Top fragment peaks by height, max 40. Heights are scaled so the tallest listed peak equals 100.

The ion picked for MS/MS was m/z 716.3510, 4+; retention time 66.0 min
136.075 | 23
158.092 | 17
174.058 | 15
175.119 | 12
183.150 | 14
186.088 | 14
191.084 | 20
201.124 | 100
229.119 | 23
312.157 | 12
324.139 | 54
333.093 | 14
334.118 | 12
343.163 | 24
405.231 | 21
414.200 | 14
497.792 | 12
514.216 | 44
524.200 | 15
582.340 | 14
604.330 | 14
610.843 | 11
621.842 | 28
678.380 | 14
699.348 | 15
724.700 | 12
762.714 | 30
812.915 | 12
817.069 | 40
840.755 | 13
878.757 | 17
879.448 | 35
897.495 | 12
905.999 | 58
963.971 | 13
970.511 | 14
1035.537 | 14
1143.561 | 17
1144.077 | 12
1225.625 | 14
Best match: DINAYNCEEPTEKLPFPIIDDRNR [probable]
Mods: none
Molecular formula: C124H192N34O42S
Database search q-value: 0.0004
Protein match: Peroxiredoxin-6 (PRDX6, P30041)
Location: 85-108
Measured neutral mass: 2861.375 Da
Labelled peaks:
201.124: a_2
905.999: y_15++
817.069: y_20+++
762.714: y_19+++
621.842: y_10++
343.163: b_3
136.075: Imm-Y
229.119: b_2
1143.561: y_19++
878.757: y_22+++
158.092: y_1-NH3
414.200: b_4
970.511: y_16++
1225.625: y_10-NH3
604.330: y_15+++
678.380: y_11++
186.088: internal-NA
840.755: y_21+++
897.495: y_15-NH3++
175.119: y_1
724.700: y_18+++

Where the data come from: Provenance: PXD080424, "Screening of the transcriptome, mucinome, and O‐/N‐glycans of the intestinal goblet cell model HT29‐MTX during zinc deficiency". The sample was prepared from Homo sapiens. Protein digestion was performed with trypsin. Which instrument and fragmentation? Orbitrap Eclipse and HCD.